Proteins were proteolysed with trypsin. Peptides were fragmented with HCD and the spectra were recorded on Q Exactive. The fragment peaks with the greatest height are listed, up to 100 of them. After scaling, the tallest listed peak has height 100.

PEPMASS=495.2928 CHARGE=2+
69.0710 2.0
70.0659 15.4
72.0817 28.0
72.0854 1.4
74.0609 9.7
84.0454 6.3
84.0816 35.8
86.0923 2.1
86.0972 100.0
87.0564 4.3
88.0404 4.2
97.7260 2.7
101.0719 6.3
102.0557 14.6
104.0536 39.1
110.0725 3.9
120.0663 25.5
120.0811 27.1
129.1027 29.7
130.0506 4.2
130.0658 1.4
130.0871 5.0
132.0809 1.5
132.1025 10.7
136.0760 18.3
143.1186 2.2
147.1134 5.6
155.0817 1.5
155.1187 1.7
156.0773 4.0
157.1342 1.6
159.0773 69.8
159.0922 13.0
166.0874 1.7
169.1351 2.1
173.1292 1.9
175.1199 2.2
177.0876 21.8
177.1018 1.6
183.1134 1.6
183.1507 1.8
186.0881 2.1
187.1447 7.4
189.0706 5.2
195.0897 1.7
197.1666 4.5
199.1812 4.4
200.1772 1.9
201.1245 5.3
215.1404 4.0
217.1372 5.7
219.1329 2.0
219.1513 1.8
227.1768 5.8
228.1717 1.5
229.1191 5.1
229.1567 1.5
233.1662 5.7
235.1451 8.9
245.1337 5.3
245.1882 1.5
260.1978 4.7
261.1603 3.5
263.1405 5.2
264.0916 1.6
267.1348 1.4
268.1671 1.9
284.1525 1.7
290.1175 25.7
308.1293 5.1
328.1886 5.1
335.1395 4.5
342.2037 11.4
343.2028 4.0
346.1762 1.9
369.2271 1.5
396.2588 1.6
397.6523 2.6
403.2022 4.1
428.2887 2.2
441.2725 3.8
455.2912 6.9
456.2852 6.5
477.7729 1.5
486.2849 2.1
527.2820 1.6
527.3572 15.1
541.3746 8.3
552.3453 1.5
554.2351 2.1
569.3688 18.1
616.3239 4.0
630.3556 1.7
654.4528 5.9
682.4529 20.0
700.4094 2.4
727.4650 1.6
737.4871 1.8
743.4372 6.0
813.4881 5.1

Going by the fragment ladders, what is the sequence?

The 2+ precursor at m/z 495.2928 corresponds to a neutral mass of 988.571 Da.

y-ion series, C-terminus onward, starting at 19.018 (water plus a proton):
y1 120.0663: +101.0485 = T
y2 177.0876: +57.0213 = G
y3 308.1293: +131.0417 = M
Delta (MH+ - last y): 681.45 = a gap that this step does not resolve

Here is the b series, read from the N-terminus and starting from a proton (1.007):
b2 228.1717: +227.1644 = possibly K + V
b3 343.2028: +115.0311 = D
b4 456.2852: +113.0824 = L/I
b5 569.3688: +113.0836 = L/I
b6 682.4529: +113.0841 = L/I
b7 813.4881: +131.0352 = M
Taking water and the last b ion from MH+ leaves 158.08 = possibly A + S, or G + T

That gives <227.1644>DLLLMGT; these steps do not settle the rest. L stands for leucine or isoleucine, which have the same mass.

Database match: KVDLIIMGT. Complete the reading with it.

KV weighs 227.163, for the gap of 227.1644.
Whole peptide: calculated 988.563 Da, measured 988.571.

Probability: 0.99
Interpreted peaks: 86.0972 [immonium L/I] | 159.0773 [y2-18] | 104.0536 [immonium M] | 84.0816 [immonium K-17] | 72.0817 [immonium V] | 290.1175 [y3-18] | 120.0663 [y1] | 177.0876 [y2] | 682.4529 [b6] | 569.3688 [b5] | 102.0557 [y1-18] | 342.2037 [internal DLI] | 74.0609 [immonium T] | 541.3746 [a5] | 455.2912 [internal DLII] | 456.2852 [b4] | 227.1768 [internal LI] | 217.1372 [internal IM-28] | 201.1245 [internal DL-28] | 245.1337 [internal IM] | 189.0706 [internal MG] | 328.1886 [internal VDL] | 308.1293 [y3] | 229.1191 [internal DL] | 813.4881 [b7] | 199.1812 [internal LI-28] | 88.0404 [immonium D] | 403.2022 [y4-18] | 343.2028 [b3] | 441.2725 [internal VDLI] | 428.2887 [a4] | 486.2849 [precursor-18^2] | 200.1772 [a2] | 228.1717 [b2] | 552.3453 [b5-17]